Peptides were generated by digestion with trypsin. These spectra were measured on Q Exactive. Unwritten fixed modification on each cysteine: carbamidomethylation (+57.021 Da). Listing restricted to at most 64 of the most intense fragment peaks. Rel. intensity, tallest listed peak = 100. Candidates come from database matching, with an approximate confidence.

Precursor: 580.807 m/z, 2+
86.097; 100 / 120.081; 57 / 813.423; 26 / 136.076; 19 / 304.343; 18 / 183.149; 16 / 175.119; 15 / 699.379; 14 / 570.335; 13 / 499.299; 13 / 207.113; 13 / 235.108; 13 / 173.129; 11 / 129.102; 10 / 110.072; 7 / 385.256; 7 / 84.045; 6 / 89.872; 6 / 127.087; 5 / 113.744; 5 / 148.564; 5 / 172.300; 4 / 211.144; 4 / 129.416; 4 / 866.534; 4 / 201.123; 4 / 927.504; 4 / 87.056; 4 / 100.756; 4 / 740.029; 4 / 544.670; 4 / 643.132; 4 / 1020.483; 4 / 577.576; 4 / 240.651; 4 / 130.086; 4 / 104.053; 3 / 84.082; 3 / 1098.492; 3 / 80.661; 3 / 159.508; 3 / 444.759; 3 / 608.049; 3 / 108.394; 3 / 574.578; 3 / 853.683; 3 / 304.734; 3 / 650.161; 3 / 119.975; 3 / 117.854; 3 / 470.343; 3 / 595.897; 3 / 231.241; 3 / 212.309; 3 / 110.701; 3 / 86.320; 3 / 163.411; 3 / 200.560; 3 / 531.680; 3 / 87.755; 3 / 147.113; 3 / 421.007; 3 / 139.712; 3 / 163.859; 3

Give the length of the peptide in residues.
It contains 10 residues.

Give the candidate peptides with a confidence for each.
FSINEANPIR (secure)

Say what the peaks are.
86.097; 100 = immonium L/I / 120.081; 57 = immonium F / 813.423; 26 = y7 / 136.076; 19 = unknown / 304.343; 18 = unknown / 183.149; 16 = int. PI-CO / 175.119; 15 = y1 / 699.379; 14 = y6 / 570.335; 13 = y5 / 499.299; 13 = y4 / 207.113; 13 = a2 / 235.108; 13 = b2 / 173.129; 11 = int. SI-CO / 129.102; 10 = unknown / 110.072; 7 = unknown / 385.256; 7 = y3 / 84.045; 6 = immonium E-H2O / 89.872; 6 = unknown / 127.087; 5 = unknown / 113.744; 5 = unknown / 148.564; 5 = unknown / 172.300; 4 = unknown / 211.144; 4 = int. PI / 129.416; 4 = unknown / 866.534; 4 = unknown / 201.123; 4 = int. SI / 927.504; 4 = unknown / 87.056; 4 = immonium N / 100.756; 4 = unknown / 740.029; 4 = unknown / 544.670; 4 = unknown / 643.132; 4 = unknown / 1020.483; 4 = unknown / 577.576; 4 = unknown / 240.651; 4 = unknown / 130.086; 4 = unknown / 104.053; 3 = unknown / 84.082; 3 = unknown / 1098.492; 3 = unknown / 80.661; 3 = unknown / 159.508; 3 = unknown / 444.759; 3 = unknown / 608.049; 3 = unknown / 108.394; 3 = unknown / 574.578; 3 = unknown / 853.683; 3 = unknown / 304.734; 3 = unknown / 650.161; 3 = unknown / 119.975; 3 = unknown / 117.854; 3 = unknown / 470.343; 3 = unknown / 595.897; 3 = unknown / 231.241; 3 = unknown / 212.309; 3 = unknown / 110.701; 3 = unknown / 86.320; 3 = unknown / 163.411; 3 = unknown / 200.560; 3 = unknown / 531.680; 3 = unknown / 87.755; 3 = unknown / 147.113; 3 = unknown / 421.007; 3 = unknown / 139.712; 3 = unknown / 163.859; 3 = unknown

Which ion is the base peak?
That's immonium L/I at m/z 86.097, in other words the immonium ion of leucine or isoleucine.

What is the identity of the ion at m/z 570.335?
Ion: y5. m/z: 570.335. Corresponds to the last 5 residues (ANPIR), charge 1+.